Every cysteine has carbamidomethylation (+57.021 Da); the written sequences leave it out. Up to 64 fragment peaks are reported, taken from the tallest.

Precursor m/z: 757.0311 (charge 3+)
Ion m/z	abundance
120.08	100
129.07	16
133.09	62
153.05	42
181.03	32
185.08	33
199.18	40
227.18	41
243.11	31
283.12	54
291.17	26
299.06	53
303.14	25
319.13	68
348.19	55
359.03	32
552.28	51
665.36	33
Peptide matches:
* LLEGGQQDFESSGAGQIGFGSGK [0.60]
Neutral mass: 2268.071 Da
Fragment ions: y3 = 291.17 | y4 = 348.19 | y6 = 552.28 | y7 = 665.36 | b2 = 227.18 | a2 = 199.18 | int(GA) = 129.07 | int(GGQ) = 243.11 | imm. F = 120.08

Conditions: Sample origin: Rattus norvegicus. Proteins were digested with trypsin.